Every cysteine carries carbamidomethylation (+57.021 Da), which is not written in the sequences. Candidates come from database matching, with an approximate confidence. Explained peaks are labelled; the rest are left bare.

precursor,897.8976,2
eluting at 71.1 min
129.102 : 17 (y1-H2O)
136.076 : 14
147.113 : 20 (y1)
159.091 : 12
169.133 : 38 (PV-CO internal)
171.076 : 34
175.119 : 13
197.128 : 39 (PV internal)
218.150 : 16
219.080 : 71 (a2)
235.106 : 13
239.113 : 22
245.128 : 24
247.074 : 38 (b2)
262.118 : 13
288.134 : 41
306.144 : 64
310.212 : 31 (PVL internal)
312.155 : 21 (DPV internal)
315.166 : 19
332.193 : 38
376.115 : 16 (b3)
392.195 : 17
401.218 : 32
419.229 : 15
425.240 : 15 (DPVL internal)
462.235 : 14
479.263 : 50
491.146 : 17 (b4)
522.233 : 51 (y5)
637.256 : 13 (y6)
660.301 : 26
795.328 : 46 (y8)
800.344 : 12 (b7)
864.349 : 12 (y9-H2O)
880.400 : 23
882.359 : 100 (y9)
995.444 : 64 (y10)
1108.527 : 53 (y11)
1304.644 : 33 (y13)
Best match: DMEDPVLLSGTDGCGTK [near certain]
Formula: C72H119N19O30S2; Precursor error: -0.3 ppm; Matched intensity: 59%; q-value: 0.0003; Measured neutral mass: 1793.781 Da; Order not shown by the fragments: D1-M2, P5-V6, G10-T11, G13-T16

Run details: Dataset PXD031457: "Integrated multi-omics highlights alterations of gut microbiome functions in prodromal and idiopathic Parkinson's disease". Conditions of this sample: organism: human gut metagenome; material: feces. Protease for the digest: trypsin. Source instrument: Q Exactive HF.